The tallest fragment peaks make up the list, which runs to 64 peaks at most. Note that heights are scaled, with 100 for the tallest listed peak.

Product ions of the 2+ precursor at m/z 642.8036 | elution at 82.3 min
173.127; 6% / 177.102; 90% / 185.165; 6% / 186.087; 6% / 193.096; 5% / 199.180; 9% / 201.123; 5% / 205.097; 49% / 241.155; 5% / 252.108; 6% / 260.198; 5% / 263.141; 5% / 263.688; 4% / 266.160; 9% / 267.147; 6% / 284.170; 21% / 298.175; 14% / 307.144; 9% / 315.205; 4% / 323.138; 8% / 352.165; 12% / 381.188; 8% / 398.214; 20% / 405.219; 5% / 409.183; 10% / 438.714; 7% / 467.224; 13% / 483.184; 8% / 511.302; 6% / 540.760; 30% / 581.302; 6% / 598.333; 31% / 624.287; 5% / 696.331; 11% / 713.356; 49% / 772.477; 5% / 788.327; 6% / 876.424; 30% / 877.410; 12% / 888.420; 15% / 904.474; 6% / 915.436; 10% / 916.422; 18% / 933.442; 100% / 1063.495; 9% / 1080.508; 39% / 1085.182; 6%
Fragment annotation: 173.127 -> int. SI-CO, 177.102 -> a2, 201.123 -> int. SI, 205.097 -> b2, 252.108 -> int. NH, 266.160 -> y2-H2O, 267.147 -> y2-NH3, 284.170 -> y2, 352.165 -> b3, 381.188 -> y3-NH3, 398.214 -> y3, 409.183 -> b4, 438.714 -> y7++, 467.224 -> y8++, 483.184 -> int. FGYD, 511.302 -> y4, 540.760 -> y9++, 581.302 -> y5-NH3, 598.333 -> y5, 696.331 -> y6-NH3, 713.356 -> y6, 876.424 -> y7, 915.436 -> y8-H2O, 916.422 -> y8-NH3, 933.442 -> y8, 1080.508 -> y9
Proposed peptide: GFFGYDSINHK - 99%
Elemental formula: C60H81N15O17
Monoisotopic mass: 1283.5935 Da
Precursor error: -0.7 ppm
Intensity explained: 80%
Bonds covered: 8 of 10
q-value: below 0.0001
Species: Aquifex aeolicus
Order not shown by the fragments: G1-F2, H10-K11

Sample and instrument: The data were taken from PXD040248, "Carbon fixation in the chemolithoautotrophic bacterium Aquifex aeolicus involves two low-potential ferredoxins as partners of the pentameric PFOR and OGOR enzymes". Material from Aquifex aeolicus was analysed. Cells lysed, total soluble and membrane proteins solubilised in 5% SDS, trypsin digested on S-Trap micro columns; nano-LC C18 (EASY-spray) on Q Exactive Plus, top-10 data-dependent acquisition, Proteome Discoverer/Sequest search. Sample conditions: strain: VF5; material: cells; medium: SME mineral medium with thiosulfate under H2/CO2; time: late exponential phase; extract: total protein extract (5% SDS), S-Trap digestion. The protein sample was treated with trypsin for digestion. Fragmentation was carried out by HCD.